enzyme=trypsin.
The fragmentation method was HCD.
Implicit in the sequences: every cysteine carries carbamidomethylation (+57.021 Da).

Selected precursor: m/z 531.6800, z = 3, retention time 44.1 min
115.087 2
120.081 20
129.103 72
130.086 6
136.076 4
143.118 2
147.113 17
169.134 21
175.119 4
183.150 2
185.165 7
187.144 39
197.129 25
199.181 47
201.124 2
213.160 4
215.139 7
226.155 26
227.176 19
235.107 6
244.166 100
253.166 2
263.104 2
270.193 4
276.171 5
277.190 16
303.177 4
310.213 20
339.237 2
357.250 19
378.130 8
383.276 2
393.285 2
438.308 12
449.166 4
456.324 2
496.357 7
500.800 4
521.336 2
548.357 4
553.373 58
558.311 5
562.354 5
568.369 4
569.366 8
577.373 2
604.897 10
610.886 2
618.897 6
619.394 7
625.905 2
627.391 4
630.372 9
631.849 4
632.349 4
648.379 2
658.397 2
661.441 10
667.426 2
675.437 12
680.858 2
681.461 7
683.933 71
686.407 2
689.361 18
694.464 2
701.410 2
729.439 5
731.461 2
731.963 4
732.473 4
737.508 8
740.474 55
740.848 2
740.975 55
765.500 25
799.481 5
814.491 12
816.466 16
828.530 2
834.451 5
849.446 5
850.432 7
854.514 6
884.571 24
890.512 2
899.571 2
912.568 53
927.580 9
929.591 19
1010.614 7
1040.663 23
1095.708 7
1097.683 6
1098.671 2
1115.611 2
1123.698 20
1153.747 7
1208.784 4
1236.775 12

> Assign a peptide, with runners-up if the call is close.
ILIRPTAFKPVLPK 99%

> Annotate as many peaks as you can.
120.081 imm F, 129.103 y1-H2O, 130.086 y1-NH3, 147.113 y1, 169.134 int(PV-CO), 185.165 int(VL-CO), 197.129 int(PV), 199.181 a2, 213.160 int(VL), 226.155 y2-H2O, 227.176 b2, 244.166 y2, 270.193 int(IR), 276.171 int(FK), 277.190 y5++, 310.213 int(PVL), 339.237 y3-H2O, 357.250 y3, 383.276 int(LIR), 438.308 y4-H2O, 496.357 b4, 553.373 y5, 569.366 b10++, 618.897 b11++, 619.394 b11++ isotope, 627.391 y11++, 675.437 b12++, 681.461 y6, 683.933 y12++, 694.464 b6, 731.963 y13-NH3++, 737.508 a7, 740.474 y13++, 740.975 y13++ isotope, 765.500 b7, 828.530 y7, 884.571 a8, 899.571 y8, 912.568 b8, 1040.663 b9, 1097.683 y10, 1208.784 a11, 1236.775 b11

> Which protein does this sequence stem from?
Leucine zipper putative tumor suppressor 2 (LZTS2, Q9BRK4), residues 141 to 154.

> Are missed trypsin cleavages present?
No.

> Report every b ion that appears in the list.
b2, b4, b6, b7, b8, b9, b10, b11 and b12.